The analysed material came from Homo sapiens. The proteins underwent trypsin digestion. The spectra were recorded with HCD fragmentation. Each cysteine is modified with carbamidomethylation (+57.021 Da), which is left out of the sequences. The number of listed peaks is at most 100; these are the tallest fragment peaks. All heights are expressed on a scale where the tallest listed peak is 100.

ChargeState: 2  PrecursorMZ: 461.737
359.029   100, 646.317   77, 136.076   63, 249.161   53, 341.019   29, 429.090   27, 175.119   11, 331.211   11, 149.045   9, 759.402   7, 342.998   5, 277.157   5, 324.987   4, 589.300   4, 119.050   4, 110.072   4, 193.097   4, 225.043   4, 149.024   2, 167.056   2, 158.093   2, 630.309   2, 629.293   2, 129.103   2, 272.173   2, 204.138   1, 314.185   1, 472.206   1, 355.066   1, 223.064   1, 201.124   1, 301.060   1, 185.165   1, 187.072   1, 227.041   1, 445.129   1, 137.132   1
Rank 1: YLGEQ(deam)GVR
Certainty: high
Modified residues: deamidation on Q5
Matched intensity: 53%
Precursor neutral mass: 921.459 Da
Order not fixed by the main ion series: E4-Q5, G6-V7
Interpreted peaks:
646.32 y6+
136.08 Y immonium
249.16 a2+
175.12 y1+
331.21 y3+
759.40 y7+
277.16 b2+
589.30 y5+
158.09 y1-NH3+
629.29 y6-NH3+
314.19 y3-NH3+
187.07 int. GE